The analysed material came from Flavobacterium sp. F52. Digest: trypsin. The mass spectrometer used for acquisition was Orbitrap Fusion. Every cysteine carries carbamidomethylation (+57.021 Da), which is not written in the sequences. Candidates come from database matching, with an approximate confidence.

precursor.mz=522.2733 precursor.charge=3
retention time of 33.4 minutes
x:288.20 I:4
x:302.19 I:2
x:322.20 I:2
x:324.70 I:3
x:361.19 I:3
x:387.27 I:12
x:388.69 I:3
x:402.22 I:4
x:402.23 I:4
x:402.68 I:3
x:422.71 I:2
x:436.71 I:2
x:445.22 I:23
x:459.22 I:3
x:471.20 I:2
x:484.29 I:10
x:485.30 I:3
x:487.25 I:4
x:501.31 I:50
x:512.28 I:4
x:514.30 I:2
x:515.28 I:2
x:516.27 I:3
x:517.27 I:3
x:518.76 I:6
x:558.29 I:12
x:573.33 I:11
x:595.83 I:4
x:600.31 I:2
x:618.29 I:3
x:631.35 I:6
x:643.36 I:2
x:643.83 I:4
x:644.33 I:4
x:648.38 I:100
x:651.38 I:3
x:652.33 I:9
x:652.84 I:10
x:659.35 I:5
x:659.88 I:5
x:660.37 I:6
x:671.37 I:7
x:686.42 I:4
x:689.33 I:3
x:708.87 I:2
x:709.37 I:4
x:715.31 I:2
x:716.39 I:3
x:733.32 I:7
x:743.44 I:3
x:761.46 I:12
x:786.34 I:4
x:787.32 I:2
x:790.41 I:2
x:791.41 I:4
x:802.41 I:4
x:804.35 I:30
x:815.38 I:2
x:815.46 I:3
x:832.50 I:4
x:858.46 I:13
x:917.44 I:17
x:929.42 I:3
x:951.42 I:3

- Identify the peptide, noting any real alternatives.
  * DMKKDDAIFNVLR - 0.99

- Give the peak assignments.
  288.20 (y2) | 324.70 (y5(2+)) | 361.19 (internal FNV) | 387.27 (y3) | 402.68 (b7(2+)) | 459.22 (b8(2+)) | 484.29 (y4-NH3) | 487.25 (internal KKDD) | 501.31 (y4) | 516.27 (precursor-H2O(3+)) | 595.83 (y10(2+)) | 618.29 (b5) | 631.35 (y5-NH3) | 648.38 (y5) | 659.88 (y11(2+)) | 715.31 (b6-H2O) | 716.39 (y12-H2O(2+)) | 733.32 (b6) | 761.46 (y6) | 786.34 (b7-H2O) | 787.32 (b7-NH3) | 804.35 (b7) | 815.46 (y7-NH3) | 832.50 (y7) | 917.44 (b8)